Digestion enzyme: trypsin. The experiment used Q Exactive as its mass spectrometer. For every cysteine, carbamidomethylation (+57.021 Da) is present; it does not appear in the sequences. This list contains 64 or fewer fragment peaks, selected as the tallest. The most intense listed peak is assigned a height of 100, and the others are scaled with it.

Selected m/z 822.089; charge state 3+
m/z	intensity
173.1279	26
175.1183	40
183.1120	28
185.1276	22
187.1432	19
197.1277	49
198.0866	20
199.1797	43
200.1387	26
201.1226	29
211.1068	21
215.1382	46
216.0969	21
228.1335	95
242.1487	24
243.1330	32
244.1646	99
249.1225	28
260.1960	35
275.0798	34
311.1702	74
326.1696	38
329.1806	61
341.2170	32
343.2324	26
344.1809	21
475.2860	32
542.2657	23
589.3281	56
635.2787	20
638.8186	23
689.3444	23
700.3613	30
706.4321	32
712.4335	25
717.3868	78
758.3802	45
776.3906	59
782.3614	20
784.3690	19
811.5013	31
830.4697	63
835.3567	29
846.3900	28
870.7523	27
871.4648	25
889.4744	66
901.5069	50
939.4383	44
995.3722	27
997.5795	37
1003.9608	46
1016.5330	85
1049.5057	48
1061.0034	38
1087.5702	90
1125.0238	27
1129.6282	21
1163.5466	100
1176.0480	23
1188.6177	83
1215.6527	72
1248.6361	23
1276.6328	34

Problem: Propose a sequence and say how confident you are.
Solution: EFTRLELCNLTADALQNSQLK
Confidence: confident, 99%

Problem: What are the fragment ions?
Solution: internal AL at 185.1276, internal LT-CO at 187.1432, internal LT-H2O at 197.1277, internal SQ-H2O at 198.0866, internal NL-CO at 200.1387, internal LT at 215.1382, internal SQ at 216.0969, internal NL at 228.1335, internal LQ at 242.1487, internal LE at 243.1330, a_2 at 249.1225, y_2 at 260.1960, internal CN at 275.0798, internal NLT-H2O at 311.1702, internal NLT at 329.1806, y_4 at 475.2860, y_5 at 589.3281, b_10^2 at 638.8186, b_11^2 at 689.3444, y_6-NH3 at 700.3613, y_6 at 717.3868, b_6-H2O at 758.3802, b_6 at 776.3906, y_7 at 830.4697, b_7-H2O at 871.4648, b_7 at 889.4744, y_8 at 901.5069, y_9 at 1016.5330, b_8 at 1049.5057, y_10 at 1087.5702, b_9 at 1163.5466, y_11 at 1188.6177, a_10 at 1248.6361, b_10 at 1276.6328

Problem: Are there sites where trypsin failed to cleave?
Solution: 1 skipped, after R4.